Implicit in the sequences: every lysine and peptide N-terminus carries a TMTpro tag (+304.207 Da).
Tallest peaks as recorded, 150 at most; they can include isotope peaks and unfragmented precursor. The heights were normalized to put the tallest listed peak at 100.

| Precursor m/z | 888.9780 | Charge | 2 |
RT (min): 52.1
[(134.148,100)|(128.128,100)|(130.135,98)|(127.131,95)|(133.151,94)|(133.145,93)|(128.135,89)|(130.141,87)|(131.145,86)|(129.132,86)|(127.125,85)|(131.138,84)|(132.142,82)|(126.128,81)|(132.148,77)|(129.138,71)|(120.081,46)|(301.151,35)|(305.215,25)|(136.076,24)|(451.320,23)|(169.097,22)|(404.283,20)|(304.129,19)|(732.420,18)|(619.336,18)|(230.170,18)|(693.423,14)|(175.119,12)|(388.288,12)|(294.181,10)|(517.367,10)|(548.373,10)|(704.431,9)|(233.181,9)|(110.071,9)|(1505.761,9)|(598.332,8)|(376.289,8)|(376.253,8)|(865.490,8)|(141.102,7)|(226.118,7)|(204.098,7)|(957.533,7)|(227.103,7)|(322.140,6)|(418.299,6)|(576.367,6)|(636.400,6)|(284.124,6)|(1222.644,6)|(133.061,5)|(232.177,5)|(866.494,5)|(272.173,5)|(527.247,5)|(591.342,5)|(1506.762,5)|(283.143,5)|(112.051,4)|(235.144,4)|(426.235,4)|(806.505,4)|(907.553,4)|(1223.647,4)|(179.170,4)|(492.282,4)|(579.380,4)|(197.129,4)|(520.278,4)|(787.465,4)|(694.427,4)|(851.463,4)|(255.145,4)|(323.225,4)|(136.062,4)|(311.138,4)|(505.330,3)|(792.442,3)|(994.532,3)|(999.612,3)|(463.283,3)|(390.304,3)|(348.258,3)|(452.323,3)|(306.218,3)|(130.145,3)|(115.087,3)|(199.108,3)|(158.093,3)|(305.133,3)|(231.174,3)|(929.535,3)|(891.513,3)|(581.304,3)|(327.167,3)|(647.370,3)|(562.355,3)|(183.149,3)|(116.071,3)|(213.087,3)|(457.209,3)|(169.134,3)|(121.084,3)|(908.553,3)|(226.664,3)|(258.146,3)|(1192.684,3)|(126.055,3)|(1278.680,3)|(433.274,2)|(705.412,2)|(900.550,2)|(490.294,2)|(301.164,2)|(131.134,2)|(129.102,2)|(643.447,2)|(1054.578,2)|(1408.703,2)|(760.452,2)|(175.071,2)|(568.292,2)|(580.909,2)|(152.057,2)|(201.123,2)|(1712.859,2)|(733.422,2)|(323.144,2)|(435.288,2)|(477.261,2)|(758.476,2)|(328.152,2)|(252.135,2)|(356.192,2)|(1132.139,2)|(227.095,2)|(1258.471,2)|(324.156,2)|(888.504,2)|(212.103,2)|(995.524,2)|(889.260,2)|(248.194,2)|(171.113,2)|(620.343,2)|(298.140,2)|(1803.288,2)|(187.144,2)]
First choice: ANELPQPPVPEPAN
Reliability: 99%
Mods: only the fixed ones | Formula: C73[13C]7H126N18[15N]2O25 | Monoisotopic mass: 1775.9379 Da | Error: +2.0 ppm | Protein: General transcription factor II-I (GTF2I, P78347) | Location: 327-340 | Protein's organism: Homo sapiens | Measured neutral mass: 1775.941 Da | Termini: one end was not made by the enzyme | Residues whose order the peaks leave open: P5-Q6, P8-V9, P10-E11, A13-N14
Peak labels:
reporter ion 126.13
reporter ion 127.13
reporter ion 127.13
reporter ion 128.13
reporter ion 128.14
reporter ion 129.13
reporter ion 129.14
reporter ion 130.14
reporter ion 130.14
reporter ion 130.15
reporter ion 131.13
reporter ion 131.14
reporter ion 131.15
reporter ion 132.14
reporter ion 132.15
reporter ion 133.15
reporter ion 133.15
reporter ion 134.15
y2 204.10
y3-NH3 284.12
y3 301.15
cleaved tag 305.22
cleaved tag M+1 306.22
a1 348.26
b1 376.25
b2 490.29
y5 527.25
a3 591.34
b3 619.34
b3 M+1 620.34
a4 704.43
b4 732.42
b4 M+1 733.42
a6 929.54
b6 957.53
b7 1054.58

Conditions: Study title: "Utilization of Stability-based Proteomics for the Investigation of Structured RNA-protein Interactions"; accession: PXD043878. Sample species: Homo sapiens. Sample details: strain: LNCaP; material: nuclear lysate. Enzyme used for proteolysis: trypsin. Instrument: Orbitrap Exploris 480; fragmentation: HCD.